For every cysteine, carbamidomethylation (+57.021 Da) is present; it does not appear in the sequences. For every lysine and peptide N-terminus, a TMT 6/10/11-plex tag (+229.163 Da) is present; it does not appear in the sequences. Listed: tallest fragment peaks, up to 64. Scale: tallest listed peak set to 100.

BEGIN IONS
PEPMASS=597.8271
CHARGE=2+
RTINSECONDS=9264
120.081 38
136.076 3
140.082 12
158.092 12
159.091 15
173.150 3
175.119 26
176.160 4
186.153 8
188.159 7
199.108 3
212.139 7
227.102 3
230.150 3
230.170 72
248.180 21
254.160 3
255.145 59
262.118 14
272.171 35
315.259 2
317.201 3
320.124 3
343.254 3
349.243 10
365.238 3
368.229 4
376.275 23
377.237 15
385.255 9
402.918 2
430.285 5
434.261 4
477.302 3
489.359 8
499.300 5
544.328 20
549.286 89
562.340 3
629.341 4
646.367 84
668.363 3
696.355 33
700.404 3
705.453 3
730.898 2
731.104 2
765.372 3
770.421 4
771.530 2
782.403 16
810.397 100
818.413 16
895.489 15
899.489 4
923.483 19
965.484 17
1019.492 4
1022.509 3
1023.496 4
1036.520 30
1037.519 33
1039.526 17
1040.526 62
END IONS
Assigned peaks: 120.081 [F immonium] | 158.092 [y1-NH3] | 175.119 [y1] | 230.170 [tag ion] | 254.160 [y2-H2O] | 255.145 [y2-NH3] | 262.118 [FN internal] | 272.171 [y2] | 320.124 [GDF internal] | 349.243 [a1] | 368.229 [y3-NH3] | 377.237 [b1] | 385.255 [y3] | 434.261 [b2] | 499.300 [y4] | 549.286 [b3] | 629.341 [y5-NH3] | 646.367 [y5] | 668.363 [a4] | 696.355 [b4] | 782.403 [a5] | 810.397 [b5] | 818.413 [y7] | 895.489 [a6] | 923.483 [b6]
Ranking:
1) FGDFNLPR, 99%
Modified residues: only the fixed ones; Intensity explained: 66%; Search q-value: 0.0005; From protein: Lupus La protein (SSB, P05455); Termini: one end was not made by the enzyme

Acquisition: The sample was prepared from Homo sapiens. Conditions of this sample: material: lung tissue; clinical group: never-smoker lung adenocarcinoma without EGFR or ALK alteration; extract: tryptic peptides, high-pH reversed-phase fraction, global proteome; fraction: 11. Cleaved with trypsin. The instrument was Q Exactive, and the fragmentation method was HCD.